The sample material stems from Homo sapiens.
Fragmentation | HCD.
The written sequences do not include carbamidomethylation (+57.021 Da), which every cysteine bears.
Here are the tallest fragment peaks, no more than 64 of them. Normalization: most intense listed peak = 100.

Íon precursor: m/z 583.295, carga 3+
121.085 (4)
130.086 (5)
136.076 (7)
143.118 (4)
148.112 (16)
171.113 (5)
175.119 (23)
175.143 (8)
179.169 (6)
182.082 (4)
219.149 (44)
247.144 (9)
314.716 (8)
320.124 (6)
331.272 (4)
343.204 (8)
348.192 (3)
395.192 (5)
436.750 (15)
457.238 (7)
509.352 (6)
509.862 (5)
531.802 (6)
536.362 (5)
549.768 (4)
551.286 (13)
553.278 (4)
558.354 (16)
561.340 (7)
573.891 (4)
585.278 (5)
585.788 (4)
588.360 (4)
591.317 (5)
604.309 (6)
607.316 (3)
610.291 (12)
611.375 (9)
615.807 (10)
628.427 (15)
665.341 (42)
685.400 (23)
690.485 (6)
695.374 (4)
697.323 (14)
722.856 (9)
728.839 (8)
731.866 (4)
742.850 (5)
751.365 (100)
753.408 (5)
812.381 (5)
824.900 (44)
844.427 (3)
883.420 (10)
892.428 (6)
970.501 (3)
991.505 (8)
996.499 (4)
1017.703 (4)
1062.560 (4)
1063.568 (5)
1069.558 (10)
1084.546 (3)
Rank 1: VFGDVENDEDALLRR
Match confidence: firm
PTMs: none
Molecular formula: C74H118N22O27
Calculated monoisotopic mass: 1746.8537 Da
Bonds covered: 9 of 14
Species: Homo sapiens
Measured neutral mass: 1746.863 Da
Residues the ladder does not order: N7-D8, E9-D10, A11-R14
Assignments: y(1) = 175.12, y(5) = 628.43, y(5)++ = 314.72, y(7)++ = 436.75, y(9)++ = 551.29, y(10)++ = 615.81, y(11)++ = 665.34, y(12)++ = 722.86, y(13)++ = 751.37, y(14)++ = 824.90, b(2) = 247.14, y(8)-NH3 = 970.50, y(9)-NH3 = 1084.55, y(13)-NH3++ = 742.85, a(2) = 219.15, internal-FGD = 320.12